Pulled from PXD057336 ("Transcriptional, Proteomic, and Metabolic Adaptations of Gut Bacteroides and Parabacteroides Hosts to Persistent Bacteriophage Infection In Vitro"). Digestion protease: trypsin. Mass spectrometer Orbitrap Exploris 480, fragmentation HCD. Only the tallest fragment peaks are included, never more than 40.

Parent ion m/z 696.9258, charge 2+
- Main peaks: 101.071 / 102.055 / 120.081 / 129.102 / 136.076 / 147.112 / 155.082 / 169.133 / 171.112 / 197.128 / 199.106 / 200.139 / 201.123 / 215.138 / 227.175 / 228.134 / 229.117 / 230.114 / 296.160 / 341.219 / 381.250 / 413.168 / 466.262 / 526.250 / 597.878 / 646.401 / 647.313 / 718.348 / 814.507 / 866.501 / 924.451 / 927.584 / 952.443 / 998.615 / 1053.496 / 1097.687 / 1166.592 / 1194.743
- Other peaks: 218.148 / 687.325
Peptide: TPPVAIQLLELAK
Confidence: 99%
Mods: none | Chemical formula: C65H113N15O18 | Theoretical neutral mass: 1391.8388 Da | Bonds covered: 8 of 12 | Protein: Large ribosomal subunit protein uL11 (rplK, A0A3E4L209) | Residues: 72-84 | Organism: Bacteroides intestinalis
Annotated peaks: 101.071 immonium Q; 102.055 immonium E; 129.102 y1-H2O+; 147.112 y1+; 169.133 int. PV-CO; 171.112 a2+; 197.128 int. PV; 199.106 b2+; 200.139 y2-H2O+; 201.123 y2-NH3+; 218.148 y2+; 227.175 int. LL; 296.160 b3+; 381.250 int. PVAI; 466.262 b5+; 597.878 y11++; 646.401 y12++; 814.507 y7+; 927.584 y8+; 998.615 y9+; 1097.687 y10+; 1194.743 y11+
Looks chimeric with: NLLTSFAGESQAR [z=2] - 228.134 b2+; 341.219 b3+; 647.313 y6+; 718.348 y7+; 952.443 y9+; 1053.496 y10+